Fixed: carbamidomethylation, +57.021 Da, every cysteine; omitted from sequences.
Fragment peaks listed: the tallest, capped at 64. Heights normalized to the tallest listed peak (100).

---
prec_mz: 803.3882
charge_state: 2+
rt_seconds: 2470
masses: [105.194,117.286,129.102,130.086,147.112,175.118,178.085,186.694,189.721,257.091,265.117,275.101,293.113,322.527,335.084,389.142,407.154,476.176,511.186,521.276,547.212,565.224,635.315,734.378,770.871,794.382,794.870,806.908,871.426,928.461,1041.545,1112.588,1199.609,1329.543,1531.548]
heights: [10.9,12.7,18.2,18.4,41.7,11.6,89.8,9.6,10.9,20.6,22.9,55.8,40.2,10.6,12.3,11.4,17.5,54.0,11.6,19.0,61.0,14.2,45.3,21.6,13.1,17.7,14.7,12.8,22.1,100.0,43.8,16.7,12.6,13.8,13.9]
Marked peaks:
147.112: y1
521.276: y4
635.315: y5
734.378: y6
871.426: y7
928.461: y8
1041.545: y9
1112.588: y10
1199.609: y11
293.113: b2
407.154: b3
565.224: b5
129.102: y1-H2O
130.086: y1-NH3
275.101: b2-H2O
389.142: b3-H2O
476.176: b4-H2O
547.212: b5-H2O
1329.543: b12-NH3
178.085: a1
265.117: a2
794.382: precursor-H2O(2+)
794.870: precursor-NH3(2+)
First choice: (+42.01)-YSNSALGHVNCTIK (confidence 0.90)
Molecular formula: C68H108N20O23S
Error: +0.1 ppm
Share of listed intensity explained: 84%
Backbone bonds with an ion: 10 of 13
Species: Homo sapiens
Precursor neutral mass: 1604.762 Da
Residues whose order the peaks leave open: Y1-S2, C11-I13

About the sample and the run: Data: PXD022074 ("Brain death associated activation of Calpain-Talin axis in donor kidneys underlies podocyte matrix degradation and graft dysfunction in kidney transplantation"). Organism of origin: Homo sapiens. Recorded for this sample: run type: fraction series; material: kidney cortex biopsy, pooled; fraction: gel slice 21. Protease used: trypsin. The spectra were recorded on Q Exactive HF.